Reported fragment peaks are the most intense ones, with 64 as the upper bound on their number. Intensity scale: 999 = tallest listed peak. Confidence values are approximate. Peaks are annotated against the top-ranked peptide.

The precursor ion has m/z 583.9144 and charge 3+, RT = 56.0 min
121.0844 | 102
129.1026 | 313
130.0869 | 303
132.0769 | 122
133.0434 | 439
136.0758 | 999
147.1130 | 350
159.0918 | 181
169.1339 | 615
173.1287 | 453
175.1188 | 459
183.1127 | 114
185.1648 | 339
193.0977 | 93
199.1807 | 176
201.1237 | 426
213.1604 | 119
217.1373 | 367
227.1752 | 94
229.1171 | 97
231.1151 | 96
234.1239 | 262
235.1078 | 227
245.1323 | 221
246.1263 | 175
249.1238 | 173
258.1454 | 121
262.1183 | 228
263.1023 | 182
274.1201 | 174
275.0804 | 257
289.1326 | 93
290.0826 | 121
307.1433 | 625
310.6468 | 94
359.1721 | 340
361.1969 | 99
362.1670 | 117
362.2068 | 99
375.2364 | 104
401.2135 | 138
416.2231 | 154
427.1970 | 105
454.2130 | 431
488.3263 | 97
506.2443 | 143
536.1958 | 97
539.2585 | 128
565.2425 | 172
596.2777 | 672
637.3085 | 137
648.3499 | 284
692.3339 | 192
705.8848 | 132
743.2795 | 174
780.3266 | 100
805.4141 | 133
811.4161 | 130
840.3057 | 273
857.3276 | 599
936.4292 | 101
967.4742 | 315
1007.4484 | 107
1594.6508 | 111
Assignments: 147.1130 -> y1, 307.1433 -> y2, 454.2130 -> y3, 743.2795 -> y5, 857.3276 -> y6, 245.1323 -> b2, 359.1721 -> b3, 506.2443 -> b4, 780.3266 -> b6, 1007.4484 -> b8, 129.1026 -> y1-H2O, 130.0869 -> y1-NH3, 289.1326 -> y2-H2O, 565.2425 -> y4-H2O, 840.3057 -> y6-NH3, 217.1373 -> a2, 536.1958 -> int NFNC[Carbamidomethyl], 133.0434 -> immonium C(cam)
Hits:
* LMNFNC[Carbamidomethyl]LNC[Carbamidomethyl]EFC[Carbamidomethyl]K (confidence 0.99)
Mods: carbamidomethylation on C6, carbamidomethylation on C9 and carbamidomethylation on C12
Formula: C73H112N20O22S4
Theoretical neutral mass: 1748.7143 Da
Error: +4.0 ppm
Bonds covered: 9 of 12
Measured neutral mass: 1748.721 Da
Stretches of unproven order: L1-M2, N5-C6, C9-E10

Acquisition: The proteins were cleaved with trypsin. Dissociation method: HCD.